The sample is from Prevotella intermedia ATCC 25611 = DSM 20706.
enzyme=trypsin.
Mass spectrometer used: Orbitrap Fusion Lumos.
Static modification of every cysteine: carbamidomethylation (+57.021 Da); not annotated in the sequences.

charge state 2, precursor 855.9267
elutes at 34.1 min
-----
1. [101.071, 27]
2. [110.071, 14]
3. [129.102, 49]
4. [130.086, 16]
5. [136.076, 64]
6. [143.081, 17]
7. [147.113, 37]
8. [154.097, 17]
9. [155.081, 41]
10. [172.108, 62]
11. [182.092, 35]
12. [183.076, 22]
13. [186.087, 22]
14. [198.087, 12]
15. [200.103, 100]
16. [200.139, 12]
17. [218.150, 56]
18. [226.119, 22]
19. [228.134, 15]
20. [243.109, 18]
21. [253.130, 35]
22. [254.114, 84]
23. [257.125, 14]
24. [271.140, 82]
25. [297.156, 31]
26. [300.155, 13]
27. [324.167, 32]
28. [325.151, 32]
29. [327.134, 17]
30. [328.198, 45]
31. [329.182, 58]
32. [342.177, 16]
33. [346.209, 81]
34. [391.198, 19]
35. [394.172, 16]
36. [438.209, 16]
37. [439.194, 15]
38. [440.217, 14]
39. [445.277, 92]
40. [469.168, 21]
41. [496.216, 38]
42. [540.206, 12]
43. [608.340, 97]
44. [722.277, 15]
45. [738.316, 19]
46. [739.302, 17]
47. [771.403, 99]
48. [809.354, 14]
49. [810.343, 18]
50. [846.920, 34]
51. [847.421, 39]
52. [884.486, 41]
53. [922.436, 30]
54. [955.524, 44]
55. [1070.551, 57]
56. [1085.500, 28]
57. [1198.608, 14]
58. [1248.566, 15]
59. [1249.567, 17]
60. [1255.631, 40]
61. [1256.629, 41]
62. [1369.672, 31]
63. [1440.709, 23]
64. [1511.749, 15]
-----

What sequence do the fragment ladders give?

Converting the precursor at m/z 855.9267 (2+) to neutral mass gives 1709.839 Da.

The y series is read from the C-terminus and starts from water plus a proton (19.018):
y1 147.113: +128.095 = K
y2 218.150: +71.037 = A
y3 346.209: +128.059 = Q
y4 445.277: +99.068 = V
y5 608.340: +163.063 = Y
y6 771.403: +163.063 = Y
y7 884.486: +113.083 = L/I
y8 955.524: +71.038 = A
y9 1070.551: +115.027 = D
y10 1198.608: +128.057 = Q
y11 1255.631: +57.023 = G
y12 1369.672: +114.041 = N
y13 1440.709: +71.037 = A
y14 1511.749: +71.040 = A
Difference between MH+ and the last y ion: 199.10 = a gap that fits A + Q (order open)

Take a proton (1.007) as the start and read the b series from the N-terminus:
b2 200.103: +199.096 = a gap that fits A + Q (order open)
b3 271.140: +71.037 = A
b4 342.177: +71.037 = A

Result: <gap 199.096>AANGQDALYYVQAK, incomplete where a mass is shown. Any L could be I.

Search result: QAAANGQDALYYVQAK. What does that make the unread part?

- QA: calculated 199.096, observed 199.096
Its calculated mass is 1709.837 Da, and the precursor gives 1709.839.

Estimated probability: 99%
Peaks accounted for: b_2 at 200.103, y_6 at 771.403, y_5 at 608.340, y_4 at 445.277, b_3-NH3 at 254.114, b_3 at 271.140, y_3 at 346.209, imm. Y at 136.076, a_2 at 172.108, y_3-NH3 at 329.182, y_9 at 1070.551, y_2 at 218.150, y_1-H2O at 129.102, y_3-H2O at 328.198, y_8 at 955.524, y_7 at 884.486, y_11+i at 1256.629, y_11 at 1255.631, precursor-H2O^2+i at 847.421, b_6-NH3 at 496.216, y_1 at 147.113, b_3-H2O at 253.130, b_2-H2O at 182.092, precursor-H2O^2 at 846.920, b_4-NH3 at 325.151, b_4-H2O at 324.167, y_12 at 1369.672, b_10-H2O at 922.436, b_11-H2O at 1085.500, a_1 at 101.071, y_13 at 1440.709, internal AN at 186.087, b_2-NH3 at 183.076, b_8-H2O at 738.316, internal YVQ at 391.198, internal ANG at 243.109, b_9-NH3 at 810.343, b_8-NH3 at 739.302, internal YY at 327.134, internal AA at 143.081, b_12-H2O+i at 1249.567, b_5-H2O at 438.209, y_1-NH3 at 130.086, b_4 at 342.177, b_5-NH3 at 439.194, internal VQ at 228.134, b_12-H2O at 1248.566, y_14 at 1511.749, y_10 at 1198.608, b_9-H2O at 809.354, internal AAN at 257.125, internal LYY at 440.217, internal DAL at 300.155, y_2-H2O at 200.139